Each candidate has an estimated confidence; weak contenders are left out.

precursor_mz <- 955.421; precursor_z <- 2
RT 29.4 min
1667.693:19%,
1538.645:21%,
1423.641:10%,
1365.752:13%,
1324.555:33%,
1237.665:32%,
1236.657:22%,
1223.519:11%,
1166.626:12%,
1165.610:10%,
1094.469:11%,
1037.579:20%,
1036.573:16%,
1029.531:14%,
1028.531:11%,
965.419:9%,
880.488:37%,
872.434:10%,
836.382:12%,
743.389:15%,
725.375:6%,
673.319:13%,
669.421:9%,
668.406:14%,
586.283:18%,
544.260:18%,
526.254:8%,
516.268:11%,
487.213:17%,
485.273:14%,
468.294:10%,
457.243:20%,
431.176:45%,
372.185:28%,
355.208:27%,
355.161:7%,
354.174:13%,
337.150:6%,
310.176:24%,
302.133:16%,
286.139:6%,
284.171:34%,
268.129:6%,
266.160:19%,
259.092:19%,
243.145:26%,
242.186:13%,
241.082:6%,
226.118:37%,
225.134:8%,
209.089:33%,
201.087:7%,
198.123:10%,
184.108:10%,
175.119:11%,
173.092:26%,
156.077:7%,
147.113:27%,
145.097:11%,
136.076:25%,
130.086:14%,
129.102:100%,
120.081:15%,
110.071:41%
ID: NKEDVTEEEYSEFYK (high, 99%)
Chemical formula: C84H120N18O33 | Explained intensity: 44% | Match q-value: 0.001
Peak annotations:
y1+ +K: 147.113
y2+ +Y: 310.176
y3+ +F: 457.243
y5+ +SE: 673.319
y6+ +Y: 836.382
y7+ +E: 965.419
y8+ +E: 1094.469
y9+ +E: 1223.519
y11+ +VT: 1423.641
y12+ +D: 1538.645
y13+ +E: 1667.693
b2+ +NK: 243.145
b3+ +E: 372.185
b4+ +D: 487.213
b5+ +V: 586.283
b11+: 1324.555
y1-H2O+: 129.102
y1-NH3+: 130.086
b2-H2O+: 225.134
b2-NH3+: 226.118
b3-H2O+: 354.174
b3-NH3+: 355.161
immonium F: 120.081
immonium Y: 136.076

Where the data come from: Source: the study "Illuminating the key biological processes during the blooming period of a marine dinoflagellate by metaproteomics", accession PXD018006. The sample is from Prorocentrum donghaiense. The proteins underwent trypsin digestion. Instrument: Q Exactive HF, HCD.